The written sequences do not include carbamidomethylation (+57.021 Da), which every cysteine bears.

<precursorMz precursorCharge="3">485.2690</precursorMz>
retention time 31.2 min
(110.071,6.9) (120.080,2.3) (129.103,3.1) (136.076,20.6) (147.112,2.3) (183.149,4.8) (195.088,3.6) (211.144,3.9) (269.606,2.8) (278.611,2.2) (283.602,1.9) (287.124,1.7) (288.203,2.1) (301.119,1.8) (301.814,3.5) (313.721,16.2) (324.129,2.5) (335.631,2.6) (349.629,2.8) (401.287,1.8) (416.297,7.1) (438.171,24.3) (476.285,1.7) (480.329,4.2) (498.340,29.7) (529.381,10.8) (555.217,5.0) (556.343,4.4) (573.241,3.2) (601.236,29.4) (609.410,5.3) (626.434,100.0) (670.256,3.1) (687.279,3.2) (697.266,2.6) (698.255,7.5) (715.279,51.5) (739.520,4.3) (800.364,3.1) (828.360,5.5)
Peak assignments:
147.11 y1 +K
416.30 y3 +LR
529.38 y4 +L
626.43 y5 +P
313.72 y5^2
739.52 y6 +I
195.09 b2 +HG
324.13 b3 +E
438.17 b4 +N
601.24 b5 +Y
301.12 b5^2
715.28 b6 +N
828.36 b7 +I
129.10 y1-H2O
609.41 y5-NH3
697.27 b6-H2O
698.26 b6-NH3
349.63 b6-NH3^2
573.24 a5
687.28 a6
800.36 a7
183.15 IP-CO internal
211.14 IP internal
480.33 PLLR internal
110.07 immonium H
136.08 immonium Y
Peptide call: HGENYNIPLLRK
Probability correct: 99%
Modifications: none
Precursor error: +1.0 ppm
Intensity explained: 84%
Bonds covered: 9 of 11
Source protein: Leukotriene A-4 hydrolase homolog (SMACR_09169, A0A8S9A0X3)
Species: Sordaria macrospora
Residues the ladder does not order: H1-G2, L10-R11

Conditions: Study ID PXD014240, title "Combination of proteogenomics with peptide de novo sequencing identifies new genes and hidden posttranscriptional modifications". The specimen is from Sordaria macrospora. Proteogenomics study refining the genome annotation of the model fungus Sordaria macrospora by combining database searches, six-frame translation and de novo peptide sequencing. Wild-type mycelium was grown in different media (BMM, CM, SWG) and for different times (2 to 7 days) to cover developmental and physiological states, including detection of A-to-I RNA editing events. Protease used: trypsin.